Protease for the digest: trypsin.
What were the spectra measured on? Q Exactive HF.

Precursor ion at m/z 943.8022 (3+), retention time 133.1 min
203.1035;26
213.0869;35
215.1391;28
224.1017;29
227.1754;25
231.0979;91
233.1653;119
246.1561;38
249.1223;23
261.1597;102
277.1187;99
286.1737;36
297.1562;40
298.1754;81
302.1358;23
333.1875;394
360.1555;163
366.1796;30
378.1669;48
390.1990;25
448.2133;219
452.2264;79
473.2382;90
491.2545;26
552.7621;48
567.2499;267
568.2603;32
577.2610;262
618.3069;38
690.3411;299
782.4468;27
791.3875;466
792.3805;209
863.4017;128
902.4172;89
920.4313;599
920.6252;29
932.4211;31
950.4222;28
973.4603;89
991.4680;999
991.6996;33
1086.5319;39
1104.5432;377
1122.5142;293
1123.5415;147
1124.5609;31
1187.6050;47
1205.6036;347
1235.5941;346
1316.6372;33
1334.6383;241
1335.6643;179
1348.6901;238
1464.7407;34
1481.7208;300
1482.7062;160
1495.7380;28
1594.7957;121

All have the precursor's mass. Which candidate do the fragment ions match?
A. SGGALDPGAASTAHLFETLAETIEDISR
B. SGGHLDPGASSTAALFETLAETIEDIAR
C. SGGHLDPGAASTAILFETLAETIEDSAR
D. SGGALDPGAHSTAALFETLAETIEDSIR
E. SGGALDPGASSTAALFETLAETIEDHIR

Choice C (SGGHLDPGAASTAILFETLAETIEDSAR). Tally of matched b and y ions: 0 for A, 3 for B, 22 for C, 3 for D and 0 for E.

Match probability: 99%
Ion assignments:
y9 991.4680
y8 920.4313
y7 791.3875
y3 333.1875
y10 1104.5432
y11 1205.6036
b14 1235.5941
y13 1481.7208
y6 690.3411
b13 1122.5142
b6 567.2499
y5 577.2610
y12 1334.6383
b15 1348.6901
y4 448.2133
internal FET-H2O 360.1555
y22-NH3 2+ 1123.5415
b10 863.4017
y14 1594.7957
internal LF-CO 233.1653
internal LF 261.1597
internal FE 277.1187
internal ET 231.0979
y8-H2O 902.4172
y9-H2O 973.4603
b5 452.2264
b13-H2O 2+ 552.7621
internal FET 378.1669
y11-H2O 1187.6050
internal PGAA 297.1562
y10-H2O 1086.5319
b14 2+ 618.3069
y2 246.1561
internal TAI 286.1737
internal DP 213.0869
y12-H2O 1316.6372
b11-H2O 932.4211
internal HLD 366.1796
internal TL 215.1391
b16 1495.7380
b11 950.4222
internal ET-CO 203.1035
internal IL 227.1754
internal LFE 390.1990
internal AET 302.1358
internal FE-CO 249.1223